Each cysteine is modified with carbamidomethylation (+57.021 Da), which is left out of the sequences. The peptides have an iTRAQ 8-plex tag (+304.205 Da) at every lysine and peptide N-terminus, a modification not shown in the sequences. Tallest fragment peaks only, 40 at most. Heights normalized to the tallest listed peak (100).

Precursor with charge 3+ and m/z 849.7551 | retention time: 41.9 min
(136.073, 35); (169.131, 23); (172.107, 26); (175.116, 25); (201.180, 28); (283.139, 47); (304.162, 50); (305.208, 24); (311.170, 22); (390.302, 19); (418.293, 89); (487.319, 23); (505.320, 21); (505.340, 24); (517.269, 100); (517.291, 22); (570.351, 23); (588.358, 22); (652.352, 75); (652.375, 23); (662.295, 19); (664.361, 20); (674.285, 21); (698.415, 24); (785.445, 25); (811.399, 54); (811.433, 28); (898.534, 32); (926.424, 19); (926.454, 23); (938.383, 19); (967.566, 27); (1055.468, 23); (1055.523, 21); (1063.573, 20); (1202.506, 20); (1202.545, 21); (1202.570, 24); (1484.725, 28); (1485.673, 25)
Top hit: ISM[+15.9949]PVNTPGQFEDFFPASSR
ID confidence: 99%
Mods: oxidation on M3 | Elemental formula: C107[13C]7H171N28[15N]O35S | Precursor mass error: +0.6 ppm | Matched intensity: 45% | Cleavages seen: 10 of 19 | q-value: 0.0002 | Neutral mass: 2546.243 Da | Residues whose order the peaks leave open: P4-T7, P8-Q10, P16-S19
Assigned peaks:
ion	m/z
y1	175.12
int. PGQ	283.14
tag ion	305.21
int. PVN	311.17
a1	390.30
b1	418.29
b2-H2O	487.32
b2	505.32
y5	517.27
b3-CH4SO	588.36
b3	652.38
y7	811.40
y8	926.42
y9	1055.47
b7	1063.57
y10	1202.55

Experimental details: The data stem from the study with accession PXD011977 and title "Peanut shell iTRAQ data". The origin of the sample is Arachis hypogaea. Sample conditions: run type: fraction series; material: shell; extract: high-pH reversed-phase peptide fraction; itraq channels: mixed treatment conditions. The protease used was trypsin. Tandem mass spectra were obtained on TripleTOF 5600.